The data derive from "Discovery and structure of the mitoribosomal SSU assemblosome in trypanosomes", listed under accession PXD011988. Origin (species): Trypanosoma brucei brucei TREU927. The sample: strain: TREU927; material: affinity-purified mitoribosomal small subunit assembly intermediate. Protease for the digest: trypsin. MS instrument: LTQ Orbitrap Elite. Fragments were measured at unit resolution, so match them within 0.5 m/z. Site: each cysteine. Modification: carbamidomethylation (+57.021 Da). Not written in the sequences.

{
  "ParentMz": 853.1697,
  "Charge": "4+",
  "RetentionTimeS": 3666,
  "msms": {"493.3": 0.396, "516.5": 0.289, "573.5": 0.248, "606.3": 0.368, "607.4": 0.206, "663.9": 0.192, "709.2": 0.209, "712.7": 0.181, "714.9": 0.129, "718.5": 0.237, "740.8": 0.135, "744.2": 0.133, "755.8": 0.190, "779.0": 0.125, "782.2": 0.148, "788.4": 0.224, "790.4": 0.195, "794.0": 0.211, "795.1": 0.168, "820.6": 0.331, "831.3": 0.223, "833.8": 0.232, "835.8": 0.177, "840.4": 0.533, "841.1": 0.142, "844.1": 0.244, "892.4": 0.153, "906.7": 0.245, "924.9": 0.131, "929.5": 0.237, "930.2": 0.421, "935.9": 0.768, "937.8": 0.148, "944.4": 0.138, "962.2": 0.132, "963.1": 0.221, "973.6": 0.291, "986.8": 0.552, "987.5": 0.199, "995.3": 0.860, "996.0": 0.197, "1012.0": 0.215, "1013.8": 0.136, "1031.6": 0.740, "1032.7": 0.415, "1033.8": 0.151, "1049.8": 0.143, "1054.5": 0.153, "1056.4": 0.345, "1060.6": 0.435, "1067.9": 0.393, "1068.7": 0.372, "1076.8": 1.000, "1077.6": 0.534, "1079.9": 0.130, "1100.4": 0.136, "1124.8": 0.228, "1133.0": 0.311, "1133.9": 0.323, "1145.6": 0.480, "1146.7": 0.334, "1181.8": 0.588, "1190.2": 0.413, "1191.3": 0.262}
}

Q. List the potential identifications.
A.
1) QHDSGVNQYGLKPTNAYDYINPTNLINFGR: 99%

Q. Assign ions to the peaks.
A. 493.3 -> y4, 516.5 -> y9++, 573.5 -> y10++, 606.3 -> y5, 820.6 -> b15++, 935.9 -> b25+++, 937.8 -> b17++, 995.3 -> b18++, 1031.6 -> y9, 1032.7 -> y9 isotope, 1076.8 -> b19++, 1133.0 -> b20++, 1145.6 -> y10, 1146.7 -> y10 isotope, 1190.2 -> b21++

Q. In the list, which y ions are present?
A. y4, y5, y9 and y10.

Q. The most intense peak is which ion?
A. The identity of the m/z 1076.8 peak is b19++: the first 19 residues (QHDSGVNQYGLKPTNAYDY), charge 2+.

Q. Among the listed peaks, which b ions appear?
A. b15, b17, b18, b19, b20, b21 and b25.

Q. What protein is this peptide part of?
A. Uncharacterized protein (Tb10.70.6600, Q38C96), residues 21 to 50.